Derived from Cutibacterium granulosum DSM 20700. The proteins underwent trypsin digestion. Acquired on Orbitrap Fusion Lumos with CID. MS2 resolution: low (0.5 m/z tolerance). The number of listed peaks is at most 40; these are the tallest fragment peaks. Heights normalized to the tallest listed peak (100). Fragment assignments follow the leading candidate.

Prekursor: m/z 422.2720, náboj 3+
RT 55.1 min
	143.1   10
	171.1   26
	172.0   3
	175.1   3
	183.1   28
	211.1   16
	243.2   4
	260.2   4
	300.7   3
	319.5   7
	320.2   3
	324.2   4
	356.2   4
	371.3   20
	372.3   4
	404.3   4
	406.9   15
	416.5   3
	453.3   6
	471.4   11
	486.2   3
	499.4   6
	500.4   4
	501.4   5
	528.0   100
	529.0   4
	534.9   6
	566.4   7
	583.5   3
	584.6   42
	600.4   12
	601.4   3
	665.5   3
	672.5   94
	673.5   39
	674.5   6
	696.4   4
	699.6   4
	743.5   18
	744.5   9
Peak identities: 175.1 is y1 +R, 371.3 is y3 +PV, 499.4 is y4 +K, 600.4 is y5 +T, 300.7 is y5^2, 699.6 is y6 +V, 406.9 is y7^2 +I, 471.4 is y8^2 +E, 528.0 is y9^2 +I, 584.6 is y10^2 +L, 211.1 is b2 +PL, 453.3 is b4 +IE, 566.4 is b5 +I, 665.5 is b6 +V, 183.1 is a2, 372.3 is y3 13C, 601.4 is y5 13C
Plausible peptides:
1. PLIEIVTKPVR: 0.99
PTMs: none | Theoretical neutral mass: 1263.7915 Da | Explained intensity: 52% | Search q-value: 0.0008 | Protein match: Aspartyl/glutamyl-tRNA(Asn/Gln) amidotransferase subunit B (gatB, U1F287) | Taxon: Cutibacterium granulosum | Cleavage: one end was not made by the enzyme | Residues whose order the peaks leave open: P9-V10